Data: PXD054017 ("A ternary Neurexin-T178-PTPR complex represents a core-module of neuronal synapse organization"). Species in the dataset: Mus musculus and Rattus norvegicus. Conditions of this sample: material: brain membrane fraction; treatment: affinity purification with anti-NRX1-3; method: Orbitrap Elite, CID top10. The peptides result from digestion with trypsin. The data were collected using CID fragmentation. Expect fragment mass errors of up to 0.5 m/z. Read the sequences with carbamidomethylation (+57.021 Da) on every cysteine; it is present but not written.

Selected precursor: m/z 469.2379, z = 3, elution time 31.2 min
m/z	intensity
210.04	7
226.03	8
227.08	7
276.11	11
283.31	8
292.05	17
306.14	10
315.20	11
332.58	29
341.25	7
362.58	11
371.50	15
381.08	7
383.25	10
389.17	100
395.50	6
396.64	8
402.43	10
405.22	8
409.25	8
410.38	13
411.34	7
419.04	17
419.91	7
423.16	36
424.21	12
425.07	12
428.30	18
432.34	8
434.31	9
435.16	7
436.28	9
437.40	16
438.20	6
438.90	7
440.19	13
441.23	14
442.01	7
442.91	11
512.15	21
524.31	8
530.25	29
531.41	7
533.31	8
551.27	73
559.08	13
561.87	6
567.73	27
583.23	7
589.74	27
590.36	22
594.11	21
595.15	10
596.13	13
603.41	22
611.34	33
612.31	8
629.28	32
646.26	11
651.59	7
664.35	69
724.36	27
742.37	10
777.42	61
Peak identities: 423.16 y3, 551.27 y4, 664.35 y5, 777.42 y6, 389.17 y6^2, 438.90 y7^2, 524.31 y9^2, 567.73 y10^2, 603.41 y11^2, 530.25 b6, 629.28 b7, 315.20 b7^2, 742.37 b8, 428.30 b9^2, 405.22 y3-18, 341.25 b4-18, 724.36 b8-18, 276.11 y2 or y4^2, 424.21 y3 isotope, 531.41 b6 isotope
Suggested sequence: EAASNGVLIQM(ox)EK [99%]
Mods: oxidation on M11
Calculated mass: 1404.6919 Da
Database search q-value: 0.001
Neutral mass: 1404.692 Da